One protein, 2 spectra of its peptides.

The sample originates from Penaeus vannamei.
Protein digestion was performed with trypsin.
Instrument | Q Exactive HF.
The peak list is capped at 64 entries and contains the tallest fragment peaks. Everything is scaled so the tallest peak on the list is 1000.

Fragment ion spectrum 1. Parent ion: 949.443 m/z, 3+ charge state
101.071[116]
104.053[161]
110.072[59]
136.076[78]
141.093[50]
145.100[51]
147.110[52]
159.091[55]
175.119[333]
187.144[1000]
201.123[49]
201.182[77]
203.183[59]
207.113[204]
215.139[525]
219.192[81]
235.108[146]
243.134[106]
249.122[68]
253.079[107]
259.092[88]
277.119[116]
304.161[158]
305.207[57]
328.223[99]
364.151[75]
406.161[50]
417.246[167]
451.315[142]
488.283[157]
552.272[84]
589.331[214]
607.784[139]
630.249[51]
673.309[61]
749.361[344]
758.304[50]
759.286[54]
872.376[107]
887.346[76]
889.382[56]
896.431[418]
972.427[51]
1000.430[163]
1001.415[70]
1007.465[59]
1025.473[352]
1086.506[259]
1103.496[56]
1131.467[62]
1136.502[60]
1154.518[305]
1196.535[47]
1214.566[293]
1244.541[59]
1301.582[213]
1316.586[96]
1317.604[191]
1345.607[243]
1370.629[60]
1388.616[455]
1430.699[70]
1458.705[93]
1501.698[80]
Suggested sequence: TILEADRDGDQMISFEEFC[Carbamidomethyl]TALER
Probability correct: 0.99
Ions assigned: 101.071 [immonium Q], 104.053 [immonium M], 175.119 [y1], 187.144 [a2], 201.123 [internal IS], 207.113 [internal SF-CO], 215.139 [b2], 235.108 [internal SF], 243.134 [internal LE], 249.122 [internal FE-CO], 259.092 [internal EE], 277.119 [internal FE], 304.161 [y2], 328.223 [b3], 364.151 [internal SFE], 406.161 [internal FEE], 417.246 [y3], 488.283 [y4], 589.331 [y5], 607.784 [b11++], 673.309 [b12++], 749.361 [y6], 896.431 [y7], 1007.465 [y8-H2O], 1025.473 [y8], 1086.506 [b10], 1136.502 [y9-H2O], 1154.518 [y9], 1214.566 [b11], 1301.582 [y10], 1316.586 [y22++], 1317.604 [a12], 1345.607 [b12], 1388.616 [y11], 1501.698 [y12]

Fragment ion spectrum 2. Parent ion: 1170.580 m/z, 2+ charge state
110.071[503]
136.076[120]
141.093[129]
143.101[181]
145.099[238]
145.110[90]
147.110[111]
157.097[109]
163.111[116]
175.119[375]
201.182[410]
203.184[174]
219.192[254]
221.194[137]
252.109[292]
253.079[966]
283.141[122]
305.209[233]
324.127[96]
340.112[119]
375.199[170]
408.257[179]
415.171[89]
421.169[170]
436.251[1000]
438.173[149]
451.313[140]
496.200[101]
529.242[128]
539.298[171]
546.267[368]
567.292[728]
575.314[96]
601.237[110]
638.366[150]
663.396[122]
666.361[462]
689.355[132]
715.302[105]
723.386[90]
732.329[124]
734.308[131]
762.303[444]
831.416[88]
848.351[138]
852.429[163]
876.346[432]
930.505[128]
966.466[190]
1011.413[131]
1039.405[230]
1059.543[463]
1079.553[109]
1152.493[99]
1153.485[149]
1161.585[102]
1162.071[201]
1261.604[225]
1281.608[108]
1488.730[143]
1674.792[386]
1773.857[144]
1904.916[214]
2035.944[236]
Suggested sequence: [iTRAQ8plex]-MMVGENISDEQLNSIAER
Probability correct: 0.99
Ions assigned: 157.097 [internal VG], 175.119 [y1], 375.199 [y3], 408.257 [a1], 436.251 [b1], 539.298 [a2], 567.292 [b2], 575.314 [y5], 638.366 [a3], 666.361 [b3], 689.355 [y6], 723.386 [b4], 852.429 [b5], 930.505 [y8], 966.466 [b6], 1059.543 [y9], 1079.553 [b7], 1161.585 [precursor-H2O++], 1162.071 [precursor-NH3++], 1261.604 [y11], 1281.608 [b9], 1488.730 [y13], 1674.792 [y15], 1773.857 [y16], 1904.916 [y17]

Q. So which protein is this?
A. Putative calcium-binding protein p22 (C7M84_023647, A0A423U3B2).

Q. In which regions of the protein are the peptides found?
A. MMVGENISDEQLNSIAER (135-152), TILEADRDGDQMISFEEFCTALER (153-176).

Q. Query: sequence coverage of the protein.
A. 42 of 189 amino acid residues (22%).